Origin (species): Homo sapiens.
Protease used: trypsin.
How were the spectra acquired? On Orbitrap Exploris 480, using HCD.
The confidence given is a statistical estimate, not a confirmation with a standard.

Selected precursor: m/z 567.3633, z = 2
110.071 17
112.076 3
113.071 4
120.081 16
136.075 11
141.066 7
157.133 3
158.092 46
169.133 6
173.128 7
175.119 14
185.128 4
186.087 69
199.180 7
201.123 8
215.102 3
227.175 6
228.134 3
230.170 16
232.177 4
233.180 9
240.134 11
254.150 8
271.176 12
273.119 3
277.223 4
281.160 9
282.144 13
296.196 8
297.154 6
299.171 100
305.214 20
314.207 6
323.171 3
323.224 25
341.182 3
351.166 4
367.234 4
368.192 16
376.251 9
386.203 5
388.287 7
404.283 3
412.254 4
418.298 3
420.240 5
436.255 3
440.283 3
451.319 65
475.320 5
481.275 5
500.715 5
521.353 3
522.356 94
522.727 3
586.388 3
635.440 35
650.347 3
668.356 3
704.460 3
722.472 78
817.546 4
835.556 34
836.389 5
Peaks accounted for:
* 451.32 = y1
* 522.36 = y2
* 635.44 = y3
* 722.47 = y4
* 835.56 = y5
* 186.09 = b2
* 299.17 = b3
* 412.25 = b4
* 704.46 = y4-H2O
* 817.55 = y5-H2O
* 281.16 = b3-H2O
* 282.14 = b3-NH3
* 481.28 = b5-H2O
* 158.09 = a2
* 271.18 = a3
* 157.13 = internal AL-CO
* 173.13 = internal LS-CO
* 185.13 = internal AL
* 199.18 = internal LL-CO
* 201.12 = internal LS
* 227.18 = internal LL
* 296.20 = internal LLS-H2O
* 314.21 = internal LLS
* 305.21 = whole tag
Candidate: NALLSLAK(tmtpro), 99%
Calculated mass: 1132.7140 Da; Mass error: -1.8 ppm; Bonds covered: 6 of 7; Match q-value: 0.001; Organism: Homo sapiens